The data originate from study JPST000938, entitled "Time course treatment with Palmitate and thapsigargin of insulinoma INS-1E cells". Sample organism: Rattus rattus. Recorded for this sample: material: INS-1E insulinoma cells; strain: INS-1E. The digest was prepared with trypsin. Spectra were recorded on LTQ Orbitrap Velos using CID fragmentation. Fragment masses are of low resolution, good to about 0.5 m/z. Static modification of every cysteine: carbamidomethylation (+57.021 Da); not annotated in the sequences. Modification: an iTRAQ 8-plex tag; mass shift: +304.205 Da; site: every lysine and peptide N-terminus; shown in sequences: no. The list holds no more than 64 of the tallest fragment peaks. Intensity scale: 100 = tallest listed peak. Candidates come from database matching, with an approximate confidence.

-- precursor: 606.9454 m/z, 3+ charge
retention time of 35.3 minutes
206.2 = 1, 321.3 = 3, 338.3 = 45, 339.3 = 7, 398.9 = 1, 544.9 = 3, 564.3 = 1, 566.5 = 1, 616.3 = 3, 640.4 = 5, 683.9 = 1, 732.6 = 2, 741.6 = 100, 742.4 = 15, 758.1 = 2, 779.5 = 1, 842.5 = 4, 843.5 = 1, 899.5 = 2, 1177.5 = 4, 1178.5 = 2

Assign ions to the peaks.
y2-NH3 = 321.3 | y2 = 338.3 | b6^2 = 544.9 | y4 = 616.3 | b3 = 640.4 | b9^2 = 741.6 | y6-H2O = 842.5 | y6-H2O M+1 = 843.5

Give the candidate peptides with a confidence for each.
1) GYDRYEDYDYR: 99%

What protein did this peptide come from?
Transformer 2 alpha (Tra2a, A0A8J8Y9E0, Rattus norvegicus), residues 272 to 282.

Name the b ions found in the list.
b3, b6 and b9.